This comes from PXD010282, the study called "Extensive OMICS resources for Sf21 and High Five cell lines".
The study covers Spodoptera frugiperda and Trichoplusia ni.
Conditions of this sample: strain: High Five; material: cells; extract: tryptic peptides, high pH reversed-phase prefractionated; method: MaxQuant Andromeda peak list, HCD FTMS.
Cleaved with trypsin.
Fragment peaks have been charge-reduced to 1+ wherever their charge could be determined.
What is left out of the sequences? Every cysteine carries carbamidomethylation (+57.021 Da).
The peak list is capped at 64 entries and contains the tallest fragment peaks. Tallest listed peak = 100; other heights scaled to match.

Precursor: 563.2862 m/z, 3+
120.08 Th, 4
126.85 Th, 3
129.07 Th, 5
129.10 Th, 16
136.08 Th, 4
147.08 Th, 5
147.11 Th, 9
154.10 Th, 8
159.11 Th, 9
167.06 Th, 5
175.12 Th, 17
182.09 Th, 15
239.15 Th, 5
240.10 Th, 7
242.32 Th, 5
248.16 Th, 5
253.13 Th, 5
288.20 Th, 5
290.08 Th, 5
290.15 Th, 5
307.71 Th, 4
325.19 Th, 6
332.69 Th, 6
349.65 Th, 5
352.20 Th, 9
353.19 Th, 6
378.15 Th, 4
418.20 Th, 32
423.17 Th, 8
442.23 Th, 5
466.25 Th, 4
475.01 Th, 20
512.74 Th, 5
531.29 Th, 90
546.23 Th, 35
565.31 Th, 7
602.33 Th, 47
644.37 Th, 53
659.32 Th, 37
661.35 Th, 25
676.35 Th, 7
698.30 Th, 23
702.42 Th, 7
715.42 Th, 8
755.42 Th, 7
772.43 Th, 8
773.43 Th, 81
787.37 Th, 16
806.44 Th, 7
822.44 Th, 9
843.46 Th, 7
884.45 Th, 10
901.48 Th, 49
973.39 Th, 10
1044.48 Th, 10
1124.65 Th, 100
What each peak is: 175.12 -> y1 +R, 290.15 -> y2 +D, 418.20 -> y3 +Q, 531.29 -> y4 +L, 644.37 -> y5 +I, 773.43 -> y6 +E, 901.48 -> y7 +Q, 546.23 -> b4, 659.32 -> b5 +L, 787.37 -> b6 +Q, 1044.48 -> b8 +QE, 755.42 -> y6-H2O, 884.45 -> y7-NH3, 442.23 -> y7-H2O 2+, 239.15 -> b2-H2O, 120.08 -> b2-H2O 2+
Candidates:
- KQCELQQEILQDR | secure
Modifications: only the fixed ones
Elemental formula: C69H118N22O25S
Theoretical neutral mass: 1686.8359 Da
Mass error: +0.5 ppm
Matched intensity: 50%
Cleavages seen: 9 of 12
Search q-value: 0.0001
From protein: MICOS complex subunit MIC60 (LOC113494706, A0A7E5VKW5)
Protein positions: 454-466
Organism: Trichoplusia ni